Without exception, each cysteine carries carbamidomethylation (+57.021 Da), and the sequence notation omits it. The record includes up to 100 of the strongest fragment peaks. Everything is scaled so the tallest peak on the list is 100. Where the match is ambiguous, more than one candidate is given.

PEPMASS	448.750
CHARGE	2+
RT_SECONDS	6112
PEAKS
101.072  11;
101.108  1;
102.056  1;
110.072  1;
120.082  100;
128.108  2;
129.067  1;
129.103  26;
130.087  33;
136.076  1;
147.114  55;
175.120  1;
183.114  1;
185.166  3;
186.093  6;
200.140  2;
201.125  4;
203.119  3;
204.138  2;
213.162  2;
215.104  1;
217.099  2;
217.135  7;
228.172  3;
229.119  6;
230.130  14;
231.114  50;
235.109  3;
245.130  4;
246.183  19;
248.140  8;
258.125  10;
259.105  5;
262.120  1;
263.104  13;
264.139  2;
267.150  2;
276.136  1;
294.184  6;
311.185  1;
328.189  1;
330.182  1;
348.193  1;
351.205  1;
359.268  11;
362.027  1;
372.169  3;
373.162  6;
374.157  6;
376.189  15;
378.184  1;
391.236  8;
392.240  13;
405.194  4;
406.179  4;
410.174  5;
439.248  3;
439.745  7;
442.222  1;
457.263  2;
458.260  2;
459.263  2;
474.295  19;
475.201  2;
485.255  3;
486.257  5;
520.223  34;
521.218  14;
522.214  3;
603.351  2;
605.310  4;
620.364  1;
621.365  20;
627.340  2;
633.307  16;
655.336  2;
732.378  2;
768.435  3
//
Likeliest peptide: QFFDLVK [near certain, 99%]
Modifications: none | Calculated monoisotopic mass: 895.4804 Da | Matched intensity: 68% | Bonds covered: 6 of 6 | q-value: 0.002 | Neutral mass: 895.485 Da | Specificity: one end was not made by the enzyme | Order not shown by the fragments: none
Marked peaks:
a(1)+: 101.07
immonium K: 101.11
immonium F: 120.08
y(1)-H2O+: 129.10
y(1)-NH3+: 130.09
y(1)+: 147.11
LV-CO internal: 185.17
DL-CO internal: 201.13
LV internal: 213.16
y(2)-H2O+: 228.17
DL internal: 229.12
FD-CO internal: 235.11
y(2)+: 246.18
a(2)+: 248.14
b(2)-H2O+: 258.13
FD internal: 263.10
b(2)+: 276.14
y(5)++: 311.19
DLV internal: 328.19
y(3)+: 359.27
FDL internal: 376.19
b(3)-H2O+: 405.19
b(3)-NH3+: 406.18
FFD internal: 410.17
p-H2O++: 439.75
y(4)+: 474.30
b(4)-H2O+: 520.22
y(5)-H2O+: 603.35
y(5)+: 621.37
b(5)-H2O+: 633.31
b(6)-H2O+: 732.38
y(6)+: 768.44

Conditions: The sample was obtained from Bombyx mori. Recorded for this sample: material: whole animal; time: egg, freshly laid (white); stage: egg. Proteolysis: trypsin. These are HCD spectra acquired on Orbitrap Exploris 480.